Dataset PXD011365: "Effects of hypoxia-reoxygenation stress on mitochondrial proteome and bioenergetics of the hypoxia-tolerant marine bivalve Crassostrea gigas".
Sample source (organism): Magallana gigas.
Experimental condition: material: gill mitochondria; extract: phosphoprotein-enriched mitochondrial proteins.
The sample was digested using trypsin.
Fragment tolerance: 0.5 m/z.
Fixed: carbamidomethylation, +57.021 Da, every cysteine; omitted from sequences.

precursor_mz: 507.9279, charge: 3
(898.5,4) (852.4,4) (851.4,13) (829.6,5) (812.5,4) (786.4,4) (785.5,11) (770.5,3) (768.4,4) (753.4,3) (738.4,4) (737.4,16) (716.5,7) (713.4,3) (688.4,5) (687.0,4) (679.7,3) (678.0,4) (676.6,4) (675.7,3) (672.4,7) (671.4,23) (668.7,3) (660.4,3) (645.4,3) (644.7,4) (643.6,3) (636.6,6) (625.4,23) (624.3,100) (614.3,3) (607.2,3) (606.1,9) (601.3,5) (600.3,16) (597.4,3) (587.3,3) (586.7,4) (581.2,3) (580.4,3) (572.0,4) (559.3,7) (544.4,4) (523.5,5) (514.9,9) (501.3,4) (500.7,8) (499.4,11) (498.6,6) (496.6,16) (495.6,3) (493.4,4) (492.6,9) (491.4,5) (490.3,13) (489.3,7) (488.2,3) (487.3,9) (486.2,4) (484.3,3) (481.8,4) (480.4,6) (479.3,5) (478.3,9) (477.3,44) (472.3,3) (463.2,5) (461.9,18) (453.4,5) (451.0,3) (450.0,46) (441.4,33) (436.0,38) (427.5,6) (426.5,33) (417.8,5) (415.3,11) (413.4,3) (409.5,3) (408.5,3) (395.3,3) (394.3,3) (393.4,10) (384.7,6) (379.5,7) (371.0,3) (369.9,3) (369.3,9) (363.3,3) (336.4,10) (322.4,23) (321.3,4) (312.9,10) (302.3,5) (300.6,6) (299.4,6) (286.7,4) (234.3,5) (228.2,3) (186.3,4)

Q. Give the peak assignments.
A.
  363.3 y3+ +ESK
  477.3 y4+ +N
  624.3 y5+ +F
  312.9 y5++
  737.4 y6+ +L
  369.3 y6++
  851.4 y7+ +N
  426.5 y7++
  461.9 y8++ +A
  487.3 b4+
  600.3 b5+ +L
  671.4 b6+ +A
  336.4 b6++
  785.5 b7+ +N
  393.4 b7++
  898.5 b8+ +L
  450.0 b8++
  478.3 y4+ iso1
  488.2 b4+ iso1
  601.3 b5+ iso1
  625.4 y5+ iso1
  672.4 b6+ iso1
  738.4 y6+ iso1
  786.4 b7+ iso1
  852.4 y7+ iso1

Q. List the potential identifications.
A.
  GKDWLANLFNESK | 99%

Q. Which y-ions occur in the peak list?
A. y3, y4, y5, y6, y7 and y8.

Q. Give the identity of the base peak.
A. m/z 624.3 corresponds to y5+, i.e. the last 5 residues (FNESK), charge 1+.